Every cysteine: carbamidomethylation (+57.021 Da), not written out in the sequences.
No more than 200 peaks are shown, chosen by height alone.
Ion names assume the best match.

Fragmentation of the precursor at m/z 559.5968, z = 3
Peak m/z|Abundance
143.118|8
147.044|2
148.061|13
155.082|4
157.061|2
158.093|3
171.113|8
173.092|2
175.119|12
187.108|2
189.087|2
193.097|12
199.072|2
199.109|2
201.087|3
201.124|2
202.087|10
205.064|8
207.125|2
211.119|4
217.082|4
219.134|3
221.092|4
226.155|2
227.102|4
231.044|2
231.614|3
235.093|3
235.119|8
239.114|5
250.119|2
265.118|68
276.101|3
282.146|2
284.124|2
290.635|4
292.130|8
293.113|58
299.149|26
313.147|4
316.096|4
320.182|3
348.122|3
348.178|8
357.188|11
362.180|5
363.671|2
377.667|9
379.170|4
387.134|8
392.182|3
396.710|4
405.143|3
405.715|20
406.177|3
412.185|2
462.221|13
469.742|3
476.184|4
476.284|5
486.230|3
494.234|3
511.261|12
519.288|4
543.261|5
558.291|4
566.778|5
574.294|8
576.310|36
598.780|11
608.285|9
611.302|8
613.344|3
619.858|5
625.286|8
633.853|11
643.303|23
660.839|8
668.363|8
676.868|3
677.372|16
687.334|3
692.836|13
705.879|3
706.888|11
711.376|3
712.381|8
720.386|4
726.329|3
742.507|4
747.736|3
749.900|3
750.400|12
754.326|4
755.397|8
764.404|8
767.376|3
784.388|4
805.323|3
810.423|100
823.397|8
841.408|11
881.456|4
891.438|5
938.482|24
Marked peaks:
int VA-CO 143.118
y_1-NH3 158.093
int VA 171.113
int AE-CO 173.092
y_1 175.119
int SV 187.108
int AE 201.087
int M[+15.9949]G 205.064
int PH-CO 207.125
int PH 235.119
a_2 265.118
int M[+15.9949]GA 276.101
b_2 293.113
int AEM[+15.9949] 348.122
y_7 2+ 357.188
int PHGS 379.170
b_3 392.182
y_8-H2O 2+ 396.710
int AEM[+15.9949]G 405.143
y_8 2+ 405.715
y_10 2+ 469.742
y_11-CH4SO 2+ 511.261
y_5 519.288
y_11 2+ 543.261
y_6 576.310
y_12-H2O 2+ 598.780
y_13-CH4SO 2+ 611.302
y_13 2+ 643.303
y_14-CH4SO 2+ 660.839
y_14 2+ 692.836
y_8 810.423
y_9 881.456
y_10 938.482
Peptide: YEVAEM[+15.9949]GAPHGSASVR, very high
Mods: oxidation on M6
Calculated monoisotopic mass: 1675.7624 Da
Mass error: +3.7 ppm
Share of listed intensity explained: 55%
Cleavages seen: 10 of 15
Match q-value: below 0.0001
Stretches of unproven order: Y1-E2, A4-E5, S12-V15

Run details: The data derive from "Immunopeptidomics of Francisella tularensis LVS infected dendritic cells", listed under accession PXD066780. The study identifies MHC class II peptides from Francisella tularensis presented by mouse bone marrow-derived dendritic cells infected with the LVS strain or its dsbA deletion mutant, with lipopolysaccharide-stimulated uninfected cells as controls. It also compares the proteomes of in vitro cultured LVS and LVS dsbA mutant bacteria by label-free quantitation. No digest: the peptides were measured without adding a protease. Source instrument: Q Exactive.